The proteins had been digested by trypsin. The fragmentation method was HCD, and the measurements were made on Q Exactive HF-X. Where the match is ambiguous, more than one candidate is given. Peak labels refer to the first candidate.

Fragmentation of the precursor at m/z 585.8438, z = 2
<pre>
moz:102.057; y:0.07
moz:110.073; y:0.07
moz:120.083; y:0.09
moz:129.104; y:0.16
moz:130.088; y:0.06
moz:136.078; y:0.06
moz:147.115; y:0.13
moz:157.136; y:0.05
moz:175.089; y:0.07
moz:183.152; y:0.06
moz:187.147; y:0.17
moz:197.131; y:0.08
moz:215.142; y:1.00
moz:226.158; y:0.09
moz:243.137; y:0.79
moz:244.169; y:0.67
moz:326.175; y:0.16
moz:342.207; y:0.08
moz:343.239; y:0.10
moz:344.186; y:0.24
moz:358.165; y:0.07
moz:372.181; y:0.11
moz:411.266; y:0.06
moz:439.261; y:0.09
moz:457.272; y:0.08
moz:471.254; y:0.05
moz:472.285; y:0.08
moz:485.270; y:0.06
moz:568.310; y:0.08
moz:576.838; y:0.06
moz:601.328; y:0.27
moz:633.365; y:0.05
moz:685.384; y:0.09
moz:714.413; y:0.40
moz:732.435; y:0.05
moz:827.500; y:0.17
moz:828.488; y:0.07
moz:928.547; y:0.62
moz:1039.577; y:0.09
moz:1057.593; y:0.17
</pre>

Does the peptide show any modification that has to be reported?
Modifications to report: none.

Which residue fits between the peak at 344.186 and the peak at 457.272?
Spacing 113.086 -> leucine or isoleucine (L/I), residue mass 113.084.

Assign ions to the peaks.
147.115  y_1 +K
244.169  y_2 +P
343.239  y_3 +V
472.285  y_4 +E
601.328  y_5 +E
714.413  y_6 +I
827.500  y_7 +L
928.547  y_8 +T
1057.593  y_9 +E
243.137  b_2 +IE
344.186  b_3 +T
457.272  b_4 +L
129.104  y_1-H2O
130.088  y_1-NH3
226.158  y_2-H2O
1039.577  y_9-H2O
326.175  b_3-H2O
439.261  b_4-H2O
215.142  a_2
576.838  p-H2O++
197.131  internal VP
358.165  internal EEV
372.181  internal IEE
471.254  internal IEEV
485.270  internal LIEE
102.057  Imm-E

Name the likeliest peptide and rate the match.
IETLIEEVPK
Conf.: firm
Lower-ranked matches: none